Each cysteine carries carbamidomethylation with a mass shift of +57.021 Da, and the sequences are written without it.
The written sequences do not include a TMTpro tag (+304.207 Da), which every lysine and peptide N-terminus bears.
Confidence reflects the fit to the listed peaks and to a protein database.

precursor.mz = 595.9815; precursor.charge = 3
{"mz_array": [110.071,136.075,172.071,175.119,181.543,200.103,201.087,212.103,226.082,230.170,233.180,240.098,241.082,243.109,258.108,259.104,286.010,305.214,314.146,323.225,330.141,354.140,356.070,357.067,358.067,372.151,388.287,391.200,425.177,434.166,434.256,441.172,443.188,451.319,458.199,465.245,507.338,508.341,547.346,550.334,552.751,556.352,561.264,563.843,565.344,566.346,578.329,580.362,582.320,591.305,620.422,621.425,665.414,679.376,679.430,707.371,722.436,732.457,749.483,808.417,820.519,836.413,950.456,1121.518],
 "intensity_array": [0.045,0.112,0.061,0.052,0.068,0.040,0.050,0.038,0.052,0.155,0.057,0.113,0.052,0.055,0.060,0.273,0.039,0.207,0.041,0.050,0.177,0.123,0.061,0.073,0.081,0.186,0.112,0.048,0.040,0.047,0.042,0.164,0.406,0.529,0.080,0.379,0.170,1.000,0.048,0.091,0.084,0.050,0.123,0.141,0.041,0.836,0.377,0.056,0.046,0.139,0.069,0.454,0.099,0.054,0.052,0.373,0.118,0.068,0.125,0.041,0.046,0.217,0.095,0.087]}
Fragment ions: 451.319 [y1 +K] | 566.346 [y2 +D] | 665.414 [y3 +V] | 722.436 [y4 +G] | 465.245 [b1 +C] | 578.329 [b2 +L] | 707.371 [b3 +E] | 836.413 [b4 +E] | 950.456 [b5 +N] | 1121.518 [b7 +NG] | 550.334 [a2] | 679.376 [a3] | 808.417 [a4] | 305.214 [whole tag]
Possible peptides:
1. CLEENNGVDK (prob. 85%)
2. CIEENNGVDK (prob. 10%)
Mass alone cannot separate the I and L versions.
Mods: only the fixed ones; Monoisotopic mass: 1784.9224 Da; Intensity explained: 38%; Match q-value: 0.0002; Order taken from the database: none

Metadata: organism=Mus musculus. Experimental condition: material: cerebellum; tmt mix: wild type and Fmr1 knockout. Enzyme: trypsin. Instrument: Orbitrap Eclipse; fragmentation: HCD.